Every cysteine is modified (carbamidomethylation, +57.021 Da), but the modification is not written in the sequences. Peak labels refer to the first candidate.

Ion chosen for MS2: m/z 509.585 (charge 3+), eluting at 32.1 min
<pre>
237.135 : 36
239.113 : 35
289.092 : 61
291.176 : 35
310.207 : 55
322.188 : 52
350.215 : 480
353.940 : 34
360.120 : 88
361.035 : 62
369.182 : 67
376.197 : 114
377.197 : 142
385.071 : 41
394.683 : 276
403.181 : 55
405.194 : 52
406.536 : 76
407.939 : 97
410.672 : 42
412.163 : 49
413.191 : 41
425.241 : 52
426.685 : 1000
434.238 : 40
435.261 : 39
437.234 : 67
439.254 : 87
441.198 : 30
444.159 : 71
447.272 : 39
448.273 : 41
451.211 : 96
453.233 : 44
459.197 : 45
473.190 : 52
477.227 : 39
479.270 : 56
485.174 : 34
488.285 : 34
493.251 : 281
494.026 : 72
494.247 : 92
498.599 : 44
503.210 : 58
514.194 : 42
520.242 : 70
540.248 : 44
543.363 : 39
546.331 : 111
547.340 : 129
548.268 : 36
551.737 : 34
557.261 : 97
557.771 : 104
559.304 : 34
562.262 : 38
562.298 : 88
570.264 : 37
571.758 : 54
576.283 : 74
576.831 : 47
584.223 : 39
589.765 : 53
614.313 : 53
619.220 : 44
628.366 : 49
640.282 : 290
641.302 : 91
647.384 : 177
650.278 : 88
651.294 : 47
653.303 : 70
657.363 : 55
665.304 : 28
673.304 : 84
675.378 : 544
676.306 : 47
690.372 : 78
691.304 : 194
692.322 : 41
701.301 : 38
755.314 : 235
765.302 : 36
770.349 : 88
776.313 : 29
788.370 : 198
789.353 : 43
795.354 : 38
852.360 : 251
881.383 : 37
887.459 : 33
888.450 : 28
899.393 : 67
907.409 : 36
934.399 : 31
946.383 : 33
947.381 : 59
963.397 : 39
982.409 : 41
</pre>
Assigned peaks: 237.135 = b(2), 322.188 = y(2), 350.215 = b(3), 360.120 = int. PDM[Oxidation], 394.683 = y(7)-CH4SO 2+, 426.685 = y(7) 2+, 439.254 = int. IPVE, 441.198 = int. VEPD, 447.272 = b(4), 493.251 = y(4), 546.331 = b(5), 576.283 = y(5)-CH4SO, 640.282 = y(5), 647.384 = a(6), 657.363 = b(6)-H2O, 675.378 = b(6), 755.314 = y(6), 788.370 = y(7)-CH4SO, 852.360 = y(7), 887.459 = b(8), 963.397 = y(8)-H2O
Candidates:
#1 VHIPVEPDM[Oxidation]GNFR: very strong
Molecular formula: C67H103N19O20S; Bonds covered: 9 of 12; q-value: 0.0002; Protein match: Tapemeasure protein (22, Q9B099); Position in protein: 37-49; Taxon: Mycobacterium phage; Observed mass: 1525.733 Da; Order not shown by the fragments: V1-H2, G10-N11, F12-R13

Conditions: Organism(s): Mycobacterium phage Bxb1. Recorded for this sample: material: purified phage particles; extract: SDS lysate, S-trap tryptic digest. Digested with trypsin. Instrument used: timsTOF Pro 2.